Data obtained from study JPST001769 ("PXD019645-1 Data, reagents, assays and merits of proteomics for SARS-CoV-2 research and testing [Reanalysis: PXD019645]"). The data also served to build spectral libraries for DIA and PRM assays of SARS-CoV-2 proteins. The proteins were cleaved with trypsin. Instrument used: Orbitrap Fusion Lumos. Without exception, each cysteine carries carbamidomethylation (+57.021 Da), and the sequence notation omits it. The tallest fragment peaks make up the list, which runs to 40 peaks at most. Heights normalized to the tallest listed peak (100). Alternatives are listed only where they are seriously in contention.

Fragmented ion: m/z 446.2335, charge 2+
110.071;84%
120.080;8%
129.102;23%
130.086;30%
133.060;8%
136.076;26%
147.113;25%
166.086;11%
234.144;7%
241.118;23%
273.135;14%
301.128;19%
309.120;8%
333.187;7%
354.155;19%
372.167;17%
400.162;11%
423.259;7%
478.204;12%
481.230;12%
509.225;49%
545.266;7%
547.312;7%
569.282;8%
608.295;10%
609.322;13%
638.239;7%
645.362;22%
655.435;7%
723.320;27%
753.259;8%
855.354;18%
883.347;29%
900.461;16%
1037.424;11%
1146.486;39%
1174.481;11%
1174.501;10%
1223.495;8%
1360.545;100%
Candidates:
- VM(ox)VLDNGK 0.90
Mods: oxidation on M2
Elemental formula: C37H66N10O13S
Precursor error: -0.8 ppm
Matched intensity: 13%
Precursor neutral mass: 890.452 Da
Order not fixed by the main ion series: V1-M2, V3-G7
Annotation: [(129.102, "y1-H2O"), (130.086, "y1-NH3"), (147.113, "y1"), (645.362, "y6")]